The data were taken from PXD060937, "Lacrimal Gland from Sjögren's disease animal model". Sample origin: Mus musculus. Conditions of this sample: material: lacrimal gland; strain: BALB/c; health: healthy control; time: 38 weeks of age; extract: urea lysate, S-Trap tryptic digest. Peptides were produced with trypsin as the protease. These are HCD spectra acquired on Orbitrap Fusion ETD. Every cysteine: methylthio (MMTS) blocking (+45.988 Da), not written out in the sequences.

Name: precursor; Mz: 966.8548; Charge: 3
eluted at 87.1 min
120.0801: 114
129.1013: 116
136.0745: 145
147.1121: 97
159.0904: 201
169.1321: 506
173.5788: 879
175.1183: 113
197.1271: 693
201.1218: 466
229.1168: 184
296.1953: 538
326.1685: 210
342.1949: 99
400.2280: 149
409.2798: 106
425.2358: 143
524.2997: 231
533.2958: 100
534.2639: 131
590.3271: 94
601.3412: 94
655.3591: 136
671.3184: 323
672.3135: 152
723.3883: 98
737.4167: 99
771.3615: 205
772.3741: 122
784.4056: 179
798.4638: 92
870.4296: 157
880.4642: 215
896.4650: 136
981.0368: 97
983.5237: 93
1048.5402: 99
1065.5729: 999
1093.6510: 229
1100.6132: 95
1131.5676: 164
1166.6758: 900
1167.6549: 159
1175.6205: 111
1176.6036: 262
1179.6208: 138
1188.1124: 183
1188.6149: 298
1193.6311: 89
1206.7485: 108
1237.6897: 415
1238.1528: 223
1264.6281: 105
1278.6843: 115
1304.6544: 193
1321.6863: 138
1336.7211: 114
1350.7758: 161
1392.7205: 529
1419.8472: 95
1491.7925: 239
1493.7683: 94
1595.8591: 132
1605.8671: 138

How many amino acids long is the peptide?
26 residues.

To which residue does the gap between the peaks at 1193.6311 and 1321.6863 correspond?
Observed difference: 128.0552. Matching residue: glutamine (Q). Residue mass: 128.0586.

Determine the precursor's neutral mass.
From (m/z − 1.00728) × 3 we get 2897.543 Da.

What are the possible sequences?
DIPVVIDADGLWLVAQQPALIHSYHK
Posterior probability: 99%

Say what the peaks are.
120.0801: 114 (n/a)
129.1013: 116 (y1-H2O+)
136.0745: 145 (imm. Y)
147.1121: 97 (y1+)
159.0904: 201 (imm. W)
169.1321: 506 (int(PV-CO))
173.5788: 879 (n/a)
175.1183: 113 (n/a)
197.1271: 693 (int(PV))
201.1218: 466 (a2+)
229.1168: 184 (b2+)
296.1953: 538 (int(PVV))
326.1685: 210 (b3+)
342.1949: 99 (n/a)
400.2280: 149 (n/a)
409.2798: 106 (int(IPVV))
425.2358: 143 (b4+)
524.2997: 231 (b5+)
533.2958: 100 (y9++)
534.2639: 131 (y4+)
590.3271: 94 (n/a)
601.3412: 94 (n/a)
655.3591: 136 (n/a)
671.3184: 323 (y5+)
672.3135: 152 (n/a)
723.3883: 98 (n/a)
737.4167: 99 (n/a)
771.3615: 205 (n/a)
772.3741: 122 (n/a)
784.4056: 179 (y6+)
798.4638: 92 (n/a)
870.4296: 157 (n/a)
880.4642: 215 (y7-NH3+)
896.4650: 136 (n/a)
981.0368: 97 (y17++)
983.5237: 93 (n/a)
1048.5402: 99 (y9-NH3+)
1065.5729: 999 (y9+)
1093.6510: 229 (n/a)
1100.6132: 95 (n/a)
1131.5676: 164 (y20++)
1166.6758: 900 (n/a)
1167.6549: 159 (n/a)
1175.6205: 111 (y10-H2O+)
1176.6036: 262 (y10-NH3+)
1179.6208: 138 (y21-NH3++)
1188.1124: 183 (y21++)
1188.6149: 298 (y21++ iso1)
1193.6311: 89 (y10+)
1206.7485: 108 (n/a)
1237.6897: 415 (n/a)
1238.1528: 223 (n/a)
1264.6281: 105 (n/a)
1278.6843: 115 (y23-NH3++)
1304.6544: 193 (y11-NH3+)
1321.6863: 138 (y11+)
1336.7211: 114 (n/a)
1350.7758: 161 (n/a)
1392.7205: 529 (y12+)
1419.8472: 95 (n/a)
1491.7925: 239 (y13+)
1493.7683: 94 (n/a)
1595.8591: 132 (n/a)
1605.8671: 138 (n/a)